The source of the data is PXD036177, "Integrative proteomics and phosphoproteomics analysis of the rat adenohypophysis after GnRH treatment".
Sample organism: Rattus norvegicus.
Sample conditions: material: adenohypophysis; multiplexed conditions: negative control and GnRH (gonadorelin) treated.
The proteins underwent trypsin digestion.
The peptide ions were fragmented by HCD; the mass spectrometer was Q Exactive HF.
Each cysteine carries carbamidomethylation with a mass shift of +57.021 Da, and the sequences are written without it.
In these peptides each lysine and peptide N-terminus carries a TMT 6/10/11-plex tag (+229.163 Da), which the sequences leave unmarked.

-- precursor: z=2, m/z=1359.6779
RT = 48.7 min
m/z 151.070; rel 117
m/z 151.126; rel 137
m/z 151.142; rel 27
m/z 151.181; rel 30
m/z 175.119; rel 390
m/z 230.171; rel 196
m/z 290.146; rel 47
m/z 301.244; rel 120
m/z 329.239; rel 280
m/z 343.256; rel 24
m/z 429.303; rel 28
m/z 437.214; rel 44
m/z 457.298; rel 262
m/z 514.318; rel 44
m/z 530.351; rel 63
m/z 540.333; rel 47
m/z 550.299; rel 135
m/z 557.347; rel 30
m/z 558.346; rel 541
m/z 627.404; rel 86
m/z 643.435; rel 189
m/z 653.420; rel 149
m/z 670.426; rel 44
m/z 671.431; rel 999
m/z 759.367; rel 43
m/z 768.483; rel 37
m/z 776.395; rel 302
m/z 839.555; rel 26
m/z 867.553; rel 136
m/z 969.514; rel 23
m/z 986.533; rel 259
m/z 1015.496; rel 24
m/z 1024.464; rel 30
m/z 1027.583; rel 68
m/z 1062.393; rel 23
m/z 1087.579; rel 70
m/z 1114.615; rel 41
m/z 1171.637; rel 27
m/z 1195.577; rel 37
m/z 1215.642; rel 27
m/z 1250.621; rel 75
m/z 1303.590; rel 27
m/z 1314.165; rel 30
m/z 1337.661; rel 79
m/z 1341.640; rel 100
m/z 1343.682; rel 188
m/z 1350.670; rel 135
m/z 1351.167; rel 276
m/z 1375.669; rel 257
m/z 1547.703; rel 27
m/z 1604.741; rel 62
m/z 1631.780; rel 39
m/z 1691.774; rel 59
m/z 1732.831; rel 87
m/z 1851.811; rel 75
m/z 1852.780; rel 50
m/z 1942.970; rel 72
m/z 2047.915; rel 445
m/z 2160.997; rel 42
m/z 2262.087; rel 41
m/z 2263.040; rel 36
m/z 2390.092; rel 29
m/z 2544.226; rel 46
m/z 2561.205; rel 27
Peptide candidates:
  VQTLPVCSGGDCQTPLPELFDR [confident]
PTMs: only the fixed ones
Monoisotopic mass: 2717.3356 Da
Explained intensity: 86%
Organism: Rattus norvegicus
Observed mass: 2717.341 Da
Fragment ions: 175.119 y1+, 230.171 tag ion, 290.146 y2+, 301.244 a1+, 329.239 b1+, 429.303 a2+, 437.214 y3+, 457.298 b2+, 530.351 a3+, 540.333 b3-H2O+, 550.299 y4+, 558.346 b3+, 643.435 a4+, 653.420 b4-H2O+, 671.431 b4+, 759.367 y6-NH3+, 768.483 b5+, 776.395 y6+, 839.555 a6+, 867.553 b6+, 969.514 y8-NH3+, 986.533 y8+, 1024.464 y18++, 1027.583 b7+, 1087.579 y9+, 1114.615 b8+, 1171.637 b9+, 1215.642 y10+, 1343.682 b11+, 1350.670 parent-H2O++, 1351.167 parent-NH3++, 1375.669 y11+, 1547.703 y13+, 1604.741 y14+, 1631.780 b13+, 1691.774 y15+, 1732.831 b14+, 1851.811 y16+, 1942.970 b16+, 2047.915 y18+, 2160.997 y19+, 2390.092 y21+, 2544.226 b21+